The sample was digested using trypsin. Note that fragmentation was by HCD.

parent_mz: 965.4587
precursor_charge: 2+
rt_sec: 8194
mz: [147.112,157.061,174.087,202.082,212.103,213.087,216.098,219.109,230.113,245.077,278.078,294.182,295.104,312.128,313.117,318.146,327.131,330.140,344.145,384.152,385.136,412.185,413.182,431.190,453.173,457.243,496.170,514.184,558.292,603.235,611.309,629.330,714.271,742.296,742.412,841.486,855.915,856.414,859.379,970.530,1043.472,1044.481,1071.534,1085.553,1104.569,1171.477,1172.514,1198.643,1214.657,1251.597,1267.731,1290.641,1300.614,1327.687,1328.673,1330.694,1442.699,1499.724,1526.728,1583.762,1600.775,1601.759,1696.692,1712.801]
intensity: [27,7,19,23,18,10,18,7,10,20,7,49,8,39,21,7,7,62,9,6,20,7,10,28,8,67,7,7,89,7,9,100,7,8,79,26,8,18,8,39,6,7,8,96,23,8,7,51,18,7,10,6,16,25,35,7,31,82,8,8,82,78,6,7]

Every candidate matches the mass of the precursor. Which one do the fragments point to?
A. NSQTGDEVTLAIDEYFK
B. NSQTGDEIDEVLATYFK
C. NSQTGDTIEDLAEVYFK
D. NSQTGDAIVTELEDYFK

NSQTGDEIDEVLATYFK, choice B.

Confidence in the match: secure, 99%
Explained peaks: 147.112: y1; 174.087: a2; 202.082: b2; 212.103: int QT-18; 216.098: int SQ; 230.113: int QT; 245.077: int DE; 294.182: y2; 312.128: b3-18; 313.117: b3-17; 330.140: b3; 344.145: int DEV; 412.185: int TYF; 413.182: b4-18; 431.190: b4; 457.243: y3; 558.292: y4; 603.235: b6; 611.309: y5-18; 629.330: y5; 714.271: b7-18; 742.412: y6; 841.486: y7; 855.915: y15-18(2+); 856.414: y15-17(2+); 970.530: y8; 1085.553: y9; 1171.477: b11-17; 1198.643: y10; 1327.687: y11; 1442.699: y12; 1499.724: y13; 1583.762: y14-17; 1600.775: y14